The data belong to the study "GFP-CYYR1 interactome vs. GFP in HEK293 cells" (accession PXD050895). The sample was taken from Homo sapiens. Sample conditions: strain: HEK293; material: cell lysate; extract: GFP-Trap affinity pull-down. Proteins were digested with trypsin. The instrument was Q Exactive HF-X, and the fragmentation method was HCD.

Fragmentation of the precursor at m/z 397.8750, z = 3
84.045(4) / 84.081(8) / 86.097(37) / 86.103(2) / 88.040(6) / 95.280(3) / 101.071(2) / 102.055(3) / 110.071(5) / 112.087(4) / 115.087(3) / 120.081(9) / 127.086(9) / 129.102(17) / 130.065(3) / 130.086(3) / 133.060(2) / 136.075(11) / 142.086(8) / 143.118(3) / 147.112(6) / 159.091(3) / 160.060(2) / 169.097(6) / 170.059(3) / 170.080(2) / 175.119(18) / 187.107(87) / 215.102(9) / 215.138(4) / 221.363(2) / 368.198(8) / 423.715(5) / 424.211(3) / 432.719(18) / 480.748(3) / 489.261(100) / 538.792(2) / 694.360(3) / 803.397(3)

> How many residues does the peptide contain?
9 residues in total.

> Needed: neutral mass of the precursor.
Using (m/z − 1.00728) × 3, the mass is 1190.603 Da.

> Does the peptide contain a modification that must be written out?
None.

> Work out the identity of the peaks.
175.12: y1 +R; 368.20: y5(2+); 432.72: y6(2+) +E; 489.26: y7(2+) +L; 538.79: y8(2+) +V; 215.10: b2 +DV; 423.72: y6-H2O(2+); 480.75: y7-NH3(2+); 88.04: a1; 187.11: a2; 84.05: E-H2O immonium; 86.10: L/I immonium; 101.07: Q immonium; 102.06: E immonium; 112.09: R-NH3 immonium; 120.08: F immonium

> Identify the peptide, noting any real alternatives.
{"DVLEREFQR": 0.99}

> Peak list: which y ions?
y1, y5, y6, y7 and y8.

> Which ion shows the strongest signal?
At m/z 489.261 the ion is y7(2+), which denotes the last 7 residues (LEREFQR), charge 2+.

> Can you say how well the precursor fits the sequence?
Referenced to the computed m/z of 397.8754, the error is -1.0 ppm.

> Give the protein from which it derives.
AMP deaminase 2 (AMPD2, Q01433), residues 159 to 167.